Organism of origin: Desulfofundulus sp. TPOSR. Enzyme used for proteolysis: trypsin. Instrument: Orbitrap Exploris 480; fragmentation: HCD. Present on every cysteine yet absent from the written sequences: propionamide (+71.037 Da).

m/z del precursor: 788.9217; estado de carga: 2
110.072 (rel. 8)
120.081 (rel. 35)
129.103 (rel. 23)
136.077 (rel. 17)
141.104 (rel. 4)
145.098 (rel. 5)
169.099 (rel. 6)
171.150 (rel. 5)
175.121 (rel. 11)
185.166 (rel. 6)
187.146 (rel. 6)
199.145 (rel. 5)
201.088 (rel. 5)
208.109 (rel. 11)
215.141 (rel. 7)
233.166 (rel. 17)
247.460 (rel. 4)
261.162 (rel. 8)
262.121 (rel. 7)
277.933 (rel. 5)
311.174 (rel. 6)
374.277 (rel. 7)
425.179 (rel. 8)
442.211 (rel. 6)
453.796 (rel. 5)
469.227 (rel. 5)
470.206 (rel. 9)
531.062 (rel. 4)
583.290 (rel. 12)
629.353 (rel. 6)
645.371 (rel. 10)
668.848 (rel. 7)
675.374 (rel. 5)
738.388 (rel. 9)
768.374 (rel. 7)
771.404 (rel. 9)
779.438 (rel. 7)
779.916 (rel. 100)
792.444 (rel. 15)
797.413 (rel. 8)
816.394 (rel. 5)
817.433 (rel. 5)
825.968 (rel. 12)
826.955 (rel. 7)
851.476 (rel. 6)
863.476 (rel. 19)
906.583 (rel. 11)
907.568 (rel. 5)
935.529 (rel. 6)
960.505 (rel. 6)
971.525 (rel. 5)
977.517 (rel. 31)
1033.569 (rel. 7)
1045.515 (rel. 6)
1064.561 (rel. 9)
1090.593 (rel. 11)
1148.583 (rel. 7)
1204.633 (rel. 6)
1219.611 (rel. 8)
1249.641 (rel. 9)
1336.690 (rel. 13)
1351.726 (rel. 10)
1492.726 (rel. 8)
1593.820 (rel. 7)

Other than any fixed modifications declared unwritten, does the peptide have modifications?
No.

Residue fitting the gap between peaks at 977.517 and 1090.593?
The residue mass of leucine or isoleucine (L/I) is 113.084, which matches the gap of 113.076.

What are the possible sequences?
QPFNLNAFSQLAAR
ID confidence: very strong
Competing matches: none

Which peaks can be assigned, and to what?
175.121  y1
645.371  y6
792.444  y7
863.476  y8
977.517  y9
1090.593  y10
1204.633  y11
1351.726  y12
960.505  y9-NH3
208.109  b2-H2O
469.227  b4-H2O
470.206  b4-NH3
583.290  b5-NH3
768.374  b7-NH3
779.916  p-H2O 2+
262.121  int. FN
120.081  imm. F

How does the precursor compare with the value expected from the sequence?
The m/z should be 788.9152 in theory, so the error is +8.3 ppm.

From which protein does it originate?
Histidinol-phosphate aminotransferase (hisC, A0A1M6IUU5, Desulfofundulus thermosubterraneus), residues 244 to 257.

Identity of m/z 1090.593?
m/z 1090.593 corresponds to y10, i.e. the last 10 residues (LNAFSQLAAR), charge 1+.